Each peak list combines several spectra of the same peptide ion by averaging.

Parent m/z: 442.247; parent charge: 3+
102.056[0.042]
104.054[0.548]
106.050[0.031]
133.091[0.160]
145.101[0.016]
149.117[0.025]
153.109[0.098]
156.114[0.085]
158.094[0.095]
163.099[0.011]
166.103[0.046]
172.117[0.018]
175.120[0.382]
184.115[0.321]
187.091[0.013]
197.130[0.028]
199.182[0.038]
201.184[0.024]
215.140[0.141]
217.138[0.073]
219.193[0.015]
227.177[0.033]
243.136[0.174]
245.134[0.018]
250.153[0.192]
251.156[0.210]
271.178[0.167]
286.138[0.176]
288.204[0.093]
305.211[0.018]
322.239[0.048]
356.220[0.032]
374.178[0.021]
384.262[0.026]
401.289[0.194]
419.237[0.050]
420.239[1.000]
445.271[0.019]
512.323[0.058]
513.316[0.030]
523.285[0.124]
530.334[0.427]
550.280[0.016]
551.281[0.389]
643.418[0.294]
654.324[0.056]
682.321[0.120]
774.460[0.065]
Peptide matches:
1. [iTRAQ8plex]-DMMIEILR 99%
Modifications: an iTRAQ 8-plex tag on the N-terminus
Chemical formula: C50[13C]7H101N14[15N]O16S2
Theoretical neutral mass: 1323.7197 Da
Intensity explained: 74%
Backbone bonds with an ion: 7 of 7
Source protein: Bacterioferritin (bfr, P0ABD3)
Residues: 118-125
Organism: Escherichia coli
Order not shown by the fragments: none
Identified fragments: imm. E at 102.056; imm. M at 104.054; y1-NH3 at 158.094; y1 at 175.120; int. IL-CO at 199.182; y5(3+) at 215.140; int. MI-CO at 217.138; int. IL at 227.177; int. IE at 243.136; int. MI at 245.134; y2-NH3 at 271.178; y2 at 288.204; intact tag at 305.211; int. IEI at 356.220; int. MIE at 374.178; y3-NH3 at 384.262; y3 at 401.289; b1 at 420.239; y4-H2O at 512.323; a2 at 523.285; y4 at 530.334; b2 at 551.281; y5 at 643.418; a3 at 654.324; b3 at 682.321; y6 at 774.460

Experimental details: Taxonomy: Escherichia coli. Fragment ions were generated by HCD.